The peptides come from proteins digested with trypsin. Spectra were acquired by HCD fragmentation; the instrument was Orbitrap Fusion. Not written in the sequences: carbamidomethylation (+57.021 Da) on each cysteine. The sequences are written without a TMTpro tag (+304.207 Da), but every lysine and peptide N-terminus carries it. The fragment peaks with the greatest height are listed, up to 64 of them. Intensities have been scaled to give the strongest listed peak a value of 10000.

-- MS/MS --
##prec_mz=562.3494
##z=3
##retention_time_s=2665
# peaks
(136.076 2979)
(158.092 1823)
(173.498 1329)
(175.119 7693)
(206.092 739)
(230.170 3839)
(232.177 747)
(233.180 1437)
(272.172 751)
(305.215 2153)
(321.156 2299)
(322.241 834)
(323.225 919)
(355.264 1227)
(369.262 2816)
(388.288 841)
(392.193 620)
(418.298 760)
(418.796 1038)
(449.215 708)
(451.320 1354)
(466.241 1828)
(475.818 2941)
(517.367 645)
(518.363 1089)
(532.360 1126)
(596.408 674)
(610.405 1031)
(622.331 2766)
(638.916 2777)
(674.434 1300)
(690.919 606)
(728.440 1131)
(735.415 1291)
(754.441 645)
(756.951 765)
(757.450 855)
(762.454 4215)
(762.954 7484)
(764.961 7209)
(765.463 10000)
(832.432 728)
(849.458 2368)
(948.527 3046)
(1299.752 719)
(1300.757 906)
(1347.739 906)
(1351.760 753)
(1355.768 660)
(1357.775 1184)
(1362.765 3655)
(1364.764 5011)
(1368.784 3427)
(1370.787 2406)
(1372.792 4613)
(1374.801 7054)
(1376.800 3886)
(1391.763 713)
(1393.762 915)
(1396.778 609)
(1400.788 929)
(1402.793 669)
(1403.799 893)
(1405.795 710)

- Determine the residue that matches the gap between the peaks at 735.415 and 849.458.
  Subtraction gives 114.043, which matches the residue mass of asparagine (N) (114.043).

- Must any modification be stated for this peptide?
  No modifications to list.

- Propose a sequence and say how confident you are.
  * KVNLGVGAYR, probability 99%

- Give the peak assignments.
  immonium Y = 136.076; y1-NH3+ = 158.092; y1+ = 175.119; intact tag = 305.215; y2-NH3+ = 321.156; b1++ = 369.262; y3-NH3+ = 392.193; b2++ = 418.796; y4-NH3+ = 449.215; y4+ = 466.241; b3++ = 475.818; b4++ = 532.360; b6++ = 610.405; y6+ = 622.331; b7++ = 638.916; b8++ = 674.434; y7+ = 735.415; y8-NH3+ = 832.432; y8+ = 849.458; y9+ = 948.527